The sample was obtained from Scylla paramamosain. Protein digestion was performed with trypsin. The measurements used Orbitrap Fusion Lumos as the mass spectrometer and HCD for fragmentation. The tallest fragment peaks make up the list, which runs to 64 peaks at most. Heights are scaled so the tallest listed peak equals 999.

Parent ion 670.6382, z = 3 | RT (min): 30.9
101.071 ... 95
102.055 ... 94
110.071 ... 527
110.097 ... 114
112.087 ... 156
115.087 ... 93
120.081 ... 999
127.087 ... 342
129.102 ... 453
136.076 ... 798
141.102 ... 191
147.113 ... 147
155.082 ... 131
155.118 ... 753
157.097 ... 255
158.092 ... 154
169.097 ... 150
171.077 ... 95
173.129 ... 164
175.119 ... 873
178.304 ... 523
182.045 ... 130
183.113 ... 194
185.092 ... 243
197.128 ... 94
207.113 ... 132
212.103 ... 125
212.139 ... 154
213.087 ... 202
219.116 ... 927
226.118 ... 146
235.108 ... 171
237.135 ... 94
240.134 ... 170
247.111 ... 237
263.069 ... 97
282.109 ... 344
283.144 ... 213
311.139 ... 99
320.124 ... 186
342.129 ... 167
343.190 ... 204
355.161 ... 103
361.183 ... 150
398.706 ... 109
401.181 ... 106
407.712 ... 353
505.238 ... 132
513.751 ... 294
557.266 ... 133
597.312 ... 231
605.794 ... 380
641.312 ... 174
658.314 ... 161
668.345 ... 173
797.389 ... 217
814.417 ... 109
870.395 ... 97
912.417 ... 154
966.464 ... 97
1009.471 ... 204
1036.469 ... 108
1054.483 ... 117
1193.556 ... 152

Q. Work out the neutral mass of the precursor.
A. That works out to 2008.893 Da: (m/z − 1.00728) × 3.

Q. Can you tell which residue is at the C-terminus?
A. R, that is, arginine.

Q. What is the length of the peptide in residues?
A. 18 amino acid residues.

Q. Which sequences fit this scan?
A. M(ox)VGDFYAPSPDEAPRGER, probability 99%

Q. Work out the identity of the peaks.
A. 175.119 -> y1 +R | 361.183 -> y3 +GE | 343.190 -> y6^2+ +APR | 814.417 -> y7 +E | 407.712 -> y7^2+ | 513.751 -> y9^2+ +PD | 557.266 -> y10^2+ +S | 605.794 -> y11^2+ +P | 641.312 -> y12^2+ +A | 247.111 -> b2 +M(ox)V | 158.092 -> y1-17 | 597.312 -> y5-17 | 668.345 -> y6-17 | 797.389 -> y7-17 | 398.706 -> y7-18^2+ | 912.417 -> y8-17 | 1009.471 -> y9-17 | 505.238 -> y9-17^2+ | 1193.556 -> y11-17 | 183.113 -> b2-64 | 240.134 -> b3-64 | 355.161 -> b4-64 | 219.116 -> a2 | 129.102 -> int. VG-28 | 141.102 -> int. AP-28 | 157.097 -> int. VG | 169.097 -> int. AP | 185.092 -> int. PS | 207.113 -> int. YA-28 | 213.087 -> int. PD | 235.108 -> int. YA | 283.144 -> int. FY-28 | 311.139 -> int. FY | 320.124 -> int. GDF | 342.129 -> int. PDE | 102.055 -> immonium E | 112.087 -> immonium R-17 | 120.081 -> immonium F | 136.076 -> immonium Y

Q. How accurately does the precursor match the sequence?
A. Using the theoretical m/z of 670.6389, one obtains an error of -1.1 ppm.

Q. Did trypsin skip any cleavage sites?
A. Uncut after R15; total 1.

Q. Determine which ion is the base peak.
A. m/z 120.081 = immonium F; the immonium ion of phenylalanine.